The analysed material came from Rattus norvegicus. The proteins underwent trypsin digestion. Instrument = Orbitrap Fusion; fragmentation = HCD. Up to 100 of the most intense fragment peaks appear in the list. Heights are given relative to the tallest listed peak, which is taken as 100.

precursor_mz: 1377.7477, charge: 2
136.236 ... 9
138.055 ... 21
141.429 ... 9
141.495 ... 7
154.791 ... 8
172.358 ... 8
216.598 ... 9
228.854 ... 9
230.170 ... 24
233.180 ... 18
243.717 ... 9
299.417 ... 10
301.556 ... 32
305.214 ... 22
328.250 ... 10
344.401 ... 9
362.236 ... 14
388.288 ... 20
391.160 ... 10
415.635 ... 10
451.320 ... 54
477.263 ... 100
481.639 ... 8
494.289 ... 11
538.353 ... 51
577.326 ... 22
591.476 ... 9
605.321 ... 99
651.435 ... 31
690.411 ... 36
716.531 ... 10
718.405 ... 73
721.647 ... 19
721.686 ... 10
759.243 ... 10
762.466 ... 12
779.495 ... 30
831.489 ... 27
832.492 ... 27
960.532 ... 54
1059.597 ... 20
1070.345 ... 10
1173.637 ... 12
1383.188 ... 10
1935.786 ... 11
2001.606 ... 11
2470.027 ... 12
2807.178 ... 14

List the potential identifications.
* [+304.2071]-GDQILEVNGQNFENIQLSK[+304.2071] (99%)

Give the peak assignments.
y1 at 451.320, y2 at 538.353, y3 at 651.435, y4 at 779.495, b1 at 362.236, b2 at 477.263, b3 at 605.321, b4 at 718.405, b5 at 831.489, b6 at 960.532, b7 at 1059.597, b8 at 1173.637, y4-NH3 at 762.466, a3 at 577.326, a4 at 690.411, internal-NFE at 391.160, intact tag at 305.214, b5 iso1 at 832.492